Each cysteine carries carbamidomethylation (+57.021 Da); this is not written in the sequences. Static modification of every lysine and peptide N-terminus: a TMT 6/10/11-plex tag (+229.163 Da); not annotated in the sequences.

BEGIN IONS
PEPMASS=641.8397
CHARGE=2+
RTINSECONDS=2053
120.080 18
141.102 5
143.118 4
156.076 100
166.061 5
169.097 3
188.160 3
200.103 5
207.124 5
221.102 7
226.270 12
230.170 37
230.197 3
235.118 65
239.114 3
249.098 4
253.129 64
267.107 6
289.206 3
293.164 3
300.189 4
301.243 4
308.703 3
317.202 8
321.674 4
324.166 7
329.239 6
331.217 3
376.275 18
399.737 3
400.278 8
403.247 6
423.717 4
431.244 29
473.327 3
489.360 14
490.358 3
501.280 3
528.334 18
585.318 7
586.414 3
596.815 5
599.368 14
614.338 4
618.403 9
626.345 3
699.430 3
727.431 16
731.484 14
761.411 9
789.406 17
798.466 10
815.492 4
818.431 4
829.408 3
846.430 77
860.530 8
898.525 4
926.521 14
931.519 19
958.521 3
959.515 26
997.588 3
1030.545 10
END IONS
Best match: SNPGGFGIAPH [high, 99%]
Chemical formula: C55[13C]4H88N15[15N]O16
Theoretical neutral mass: 1281.6669 Da
Precursor error: -1.6 ppm
Explained intensity: 66%
Protein's organism: Homo sapiens
Precursor neutral mass: 1281.665 Da
Peptide ends: one end was not made by the enzyme
Order not fixed by the main ion series: P3-G4, G5-F6
Fragment assignments:
- y_1, 156.076
- y_2, 253.129
- y_3, 324.166
- b_1, 317.202
- b_2, 431.244
- b_4, 585.318
- b_6, 789.406
- b_7, 846.430
- b_8, 959.515
- b_9, 1030.545
- y_2-H2O, 235.118
- b_7-NH3, 829.408
- a_1, 289.206
- a_2, 403.247
- a_6, 761.411
- a_7, 818.431
- a_8, 931.519
- int. AP-CO, 141.102
- int. AP, 169.097
- imm. F, 120.080
- intact tag, 230.170

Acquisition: Organism: Homo sapiens. The sample: strain: SaOS-2; material: osteosarcoma cells; tmt mix: MST4 overexpression and empty vector control, three replicates each. The peptides come from proteins digested with trypsin. Data were collected with HCD fragmentation on Orbitrap Fusion.